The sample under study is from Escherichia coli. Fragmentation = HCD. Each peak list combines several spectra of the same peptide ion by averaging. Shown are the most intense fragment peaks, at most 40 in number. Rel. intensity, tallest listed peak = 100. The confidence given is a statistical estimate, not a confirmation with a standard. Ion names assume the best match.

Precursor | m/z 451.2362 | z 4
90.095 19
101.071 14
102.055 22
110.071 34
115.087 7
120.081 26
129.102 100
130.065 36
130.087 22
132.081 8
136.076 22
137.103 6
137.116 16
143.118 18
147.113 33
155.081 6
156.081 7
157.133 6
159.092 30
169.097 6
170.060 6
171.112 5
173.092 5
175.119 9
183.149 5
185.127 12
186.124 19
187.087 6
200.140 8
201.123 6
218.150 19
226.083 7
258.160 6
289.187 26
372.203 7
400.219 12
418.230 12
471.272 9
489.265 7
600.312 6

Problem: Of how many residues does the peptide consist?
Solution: A total of 16 residues.

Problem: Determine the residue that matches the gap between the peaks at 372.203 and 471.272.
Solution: The spacing of 99.069 matches valine (V), whose residue mass is 99.068.

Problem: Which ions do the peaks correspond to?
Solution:
y1-H2O: 129.102
y1: 147.113
Imm-W: 159.092
y3: 289.187
Imm-E: 102.055
y1-NH3: 130.087
y2: 218.150
b2: 186.124
y4: 418.230
y4-H2O: 400.219
b4: 471.272
y2-H2O: 200.140
y5: 489.265
b3: 372.203
b10²⁺: 600.312
b2-NH3: 169.097
y2-NH3: 201.123

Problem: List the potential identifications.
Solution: GKWVKVEGWENAEAAK - 0.99

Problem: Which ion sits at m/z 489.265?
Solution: mz=489.265; ion=y5; description=the last 5 residues (AEAAK), charge 1+

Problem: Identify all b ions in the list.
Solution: b2, b3, b4 and b10.

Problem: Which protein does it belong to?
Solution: Inorganic pyrophosphatase (ppa, P0A7A9), residues 148 to 163.

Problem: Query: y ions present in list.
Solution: y1, y2, y3, y4 and y5.